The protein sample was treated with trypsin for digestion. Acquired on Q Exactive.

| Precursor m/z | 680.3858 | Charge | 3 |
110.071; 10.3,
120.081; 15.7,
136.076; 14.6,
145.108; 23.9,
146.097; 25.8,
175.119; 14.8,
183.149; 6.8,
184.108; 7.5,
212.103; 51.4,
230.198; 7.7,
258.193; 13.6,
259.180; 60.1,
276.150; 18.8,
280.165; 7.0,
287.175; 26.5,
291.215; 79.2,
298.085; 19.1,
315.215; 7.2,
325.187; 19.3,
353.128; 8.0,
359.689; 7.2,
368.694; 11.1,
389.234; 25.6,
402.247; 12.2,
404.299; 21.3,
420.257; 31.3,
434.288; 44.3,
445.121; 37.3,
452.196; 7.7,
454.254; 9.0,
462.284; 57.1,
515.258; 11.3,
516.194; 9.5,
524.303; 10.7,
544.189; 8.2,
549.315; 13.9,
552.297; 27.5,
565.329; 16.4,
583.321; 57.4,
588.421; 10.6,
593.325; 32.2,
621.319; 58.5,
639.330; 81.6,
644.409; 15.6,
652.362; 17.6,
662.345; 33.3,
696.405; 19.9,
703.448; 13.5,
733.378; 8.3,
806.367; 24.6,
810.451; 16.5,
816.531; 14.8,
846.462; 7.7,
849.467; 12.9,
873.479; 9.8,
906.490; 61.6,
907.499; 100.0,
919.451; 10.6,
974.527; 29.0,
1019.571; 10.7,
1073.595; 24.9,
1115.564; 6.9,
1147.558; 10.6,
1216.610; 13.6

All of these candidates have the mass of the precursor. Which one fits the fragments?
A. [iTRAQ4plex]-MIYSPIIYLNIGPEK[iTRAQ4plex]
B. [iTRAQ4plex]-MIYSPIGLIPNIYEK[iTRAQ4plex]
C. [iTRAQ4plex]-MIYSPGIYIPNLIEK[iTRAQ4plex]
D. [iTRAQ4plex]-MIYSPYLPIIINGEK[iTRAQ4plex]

[iTRAQ4plex]-MIYSPIGLIPNIYEK[iTRAQ4plex], candidate B. The counts of b and y ions that match are 7 for A, 14 for B, 7 for C and 6 for D.

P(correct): 99%
Identified fragments:
mz,ion
291.22,y1
420.26,y2
583.32,y3
696.41,y4
810.45,y5
907.50,y6
454.25,y6 2+
276.15,b1
389.23,b2
552.30,b3
639.33,b4
849.47,b6
906.49,b7
1019.57,b8
402.25,y2-H2O
621.32,b4-H2O
524.30,a3
184.11,PN-CO internal
212.10,PN internal
325.19,IPN internal
136.08,Imm-Y
145.11,whole tag